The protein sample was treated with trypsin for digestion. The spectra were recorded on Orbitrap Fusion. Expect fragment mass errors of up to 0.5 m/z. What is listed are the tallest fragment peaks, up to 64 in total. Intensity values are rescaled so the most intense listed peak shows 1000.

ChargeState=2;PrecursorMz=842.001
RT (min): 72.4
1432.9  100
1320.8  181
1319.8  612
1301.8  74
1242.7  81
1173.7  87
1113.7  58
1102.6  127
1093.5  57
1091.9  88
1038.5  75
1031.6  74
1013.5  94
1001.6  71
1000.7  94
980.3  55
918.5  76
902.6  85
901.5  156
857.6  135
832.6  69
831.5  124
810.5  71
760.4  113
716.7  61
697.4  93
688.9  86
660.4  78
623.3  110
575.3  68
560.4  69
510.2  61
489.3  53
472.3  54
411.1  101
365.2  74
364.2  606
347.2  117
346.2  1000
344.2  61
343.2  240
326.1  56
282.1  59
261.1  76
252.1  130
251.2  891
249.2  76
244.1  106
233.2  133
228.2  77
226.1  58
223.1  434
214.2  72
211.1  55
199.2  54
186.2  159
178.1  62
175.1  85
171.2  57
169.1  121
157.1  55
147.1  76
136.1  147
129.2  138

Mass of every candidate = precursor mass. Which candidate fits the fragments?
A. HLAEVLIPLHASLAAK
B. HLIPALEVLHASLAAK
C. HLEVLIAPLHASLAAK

B
Totals of matched b and y ions: 8 for A, 12 for B and 9 for C.

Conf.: 0.99
Identified fragments: 147.1 y1, 489.3 y5, 560.4 y6, 697.4 y7, 810.5 y8, 1038.5 y10, 1319.8 y13, 660.4 y13++, 1432.9 y14, 251.2 b2, 364.2 b3, 129.2 y1-H2O, 472.3 y5-NH3, 1301.8 y13-H2O, 233.2 b2-H2O, 346.2 b3-H2O, 223.1 a2, 365.2 b3 isotope, 1320.8 y13 isotope